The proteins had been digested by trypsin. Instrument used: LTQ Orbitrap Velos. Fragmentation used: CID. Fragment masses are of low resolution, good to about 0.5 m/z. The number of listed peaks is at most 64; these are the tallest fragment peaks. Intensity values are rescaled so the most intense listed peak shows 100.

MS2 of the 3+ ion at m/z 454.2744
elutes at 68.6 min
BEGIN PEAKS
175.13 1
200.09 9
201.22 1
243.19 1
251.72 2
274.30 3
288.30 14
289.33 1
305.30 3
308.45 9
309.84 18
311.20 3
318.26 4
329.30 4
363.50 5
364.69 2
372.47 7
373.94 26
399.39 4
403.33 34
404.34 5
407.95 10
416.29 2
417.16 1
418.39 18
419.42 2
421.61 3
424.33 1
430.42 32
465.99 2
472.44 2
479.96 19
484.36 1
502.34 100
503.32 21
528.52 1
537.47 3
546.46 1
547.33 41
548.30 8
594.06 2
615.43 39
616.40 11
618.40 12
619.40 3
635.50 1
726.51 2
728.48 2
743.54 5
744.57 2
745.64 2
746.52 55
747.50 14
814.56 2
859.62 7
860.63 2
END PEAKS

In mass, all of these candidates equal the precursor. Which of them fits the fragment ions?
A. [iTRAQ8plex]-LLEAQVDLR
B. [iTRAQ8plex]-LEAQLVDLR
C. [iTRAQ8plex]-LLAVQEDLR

[iTRAQ8plex]-LEAQLVDLR, labeled B. The b and y ion matches total 8 for A, 17 for B and 5 for C.

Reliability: 0.99
Labelled peaks: y4 (502.34); b4 (746.52); b2 (547.33); y5 (615.43); y3 (403.33); b5 2+ (430.42); b4 2+ (373.94); y4 isotope (503.32); b6 2+ (479.96); b1 (418.39); b3 2+ (309.84); y2 (288.30); b4 isotope (747.50); b3 (618.40); y5 isotope (616.40); y7 2+ (407.95); y5 2+ (308.45); b2 isotope (548.30); b5 (859.62); y6 2+ (372.47); y6 (743.54); y6-H2O 2+ (363.50); y3 isotope (404.34); b3 isotope (619.40); b7 2+ (537.47); b5 isotope (860.63); y6 isotope (744.57); b1 isotope (419.42); y7 (814.56)